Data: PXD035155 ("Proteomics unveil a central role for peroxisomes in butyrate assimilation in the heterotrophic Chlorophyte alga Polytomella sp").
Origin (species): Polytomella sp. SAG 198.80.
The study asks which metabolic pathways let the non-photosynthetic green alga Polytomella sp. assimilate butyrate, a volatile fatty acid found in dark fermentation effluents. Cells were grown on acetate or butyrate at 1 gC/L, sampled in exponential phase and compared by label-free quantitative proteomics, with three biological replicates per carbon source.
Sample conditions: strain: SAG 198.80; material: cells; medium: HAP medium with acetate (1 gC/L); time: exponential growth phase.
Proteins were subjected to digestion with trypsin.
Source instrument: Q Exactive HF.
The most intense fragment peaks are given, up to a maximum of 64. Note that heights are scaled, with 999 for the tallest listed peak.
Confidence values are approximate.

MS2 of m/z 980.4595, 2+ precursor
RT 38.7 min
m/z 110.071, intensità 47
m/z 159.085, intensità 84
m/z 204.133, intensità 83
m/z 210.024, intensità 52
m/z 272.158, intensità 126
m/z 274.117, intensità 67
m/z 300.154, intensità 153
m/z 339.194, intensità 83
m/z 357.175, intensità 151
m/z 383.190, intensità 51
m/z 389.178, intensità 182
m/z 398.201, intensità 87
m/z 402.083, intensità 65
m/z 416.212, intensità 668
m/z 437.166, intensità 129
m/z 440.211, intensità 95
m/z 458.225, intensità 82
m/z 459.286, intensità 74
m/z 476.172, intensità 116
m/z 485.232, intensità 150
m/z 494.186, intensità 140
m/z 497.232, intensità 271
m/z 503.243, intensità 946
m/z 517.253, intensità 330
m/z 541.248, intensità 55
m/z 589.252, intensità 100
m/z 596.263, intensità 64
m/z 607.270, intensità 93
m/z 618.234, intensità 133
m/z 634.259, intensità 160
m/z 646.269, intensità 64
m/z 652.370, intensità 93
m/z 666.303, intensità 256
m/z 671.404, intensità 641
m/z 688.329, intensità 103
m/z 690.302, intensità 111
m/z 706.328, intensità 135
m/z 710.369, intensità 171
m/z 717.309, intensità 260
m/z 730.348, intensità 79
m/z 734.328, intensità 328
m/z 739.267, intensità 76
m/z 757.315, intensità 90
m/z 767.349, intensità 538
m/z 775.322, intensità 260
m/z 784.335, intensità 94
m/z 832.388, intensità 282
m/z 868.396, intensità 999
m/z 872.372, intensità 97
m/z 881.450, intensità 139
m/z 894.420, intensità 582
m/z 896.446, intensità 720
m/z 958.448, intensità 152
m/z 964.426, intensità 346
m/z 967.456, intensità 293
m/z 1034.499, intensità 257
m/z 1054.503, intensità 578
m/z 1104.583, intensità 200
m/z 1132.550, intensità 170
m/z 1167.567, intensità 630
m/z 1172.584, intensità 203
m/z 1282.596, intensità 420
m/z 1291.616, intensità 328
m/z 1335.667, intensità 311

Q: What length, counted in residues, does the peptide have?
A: 19 residues.

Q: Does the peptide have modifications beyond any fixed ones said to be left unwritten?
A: Yes. Reportable: acetylation on the N-terminus.

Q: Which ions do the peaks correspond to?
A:
- y2, 204.133
- a3, 272.158
- b3, 300.154
- b4, 357.175
- y4-18, 398.201
- y4, 416.212
- internal TGYD, 437.166
- b5-18, 440.211
- b5, 458.225
- y5-18, 485.232
- b6-18, 497.232
- y5, 503.243
- y6, 666.303
- y7, 767.349
- b8-18, 775.322
- y8, 868.396
- y9, 967.456
- y10, 1054.503
- y11, 1167.567
- y12, 1282.596

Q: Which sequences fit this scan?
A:
1. [Acetyl]-SGIGTGYDLSVTTYSPDGK (0.99)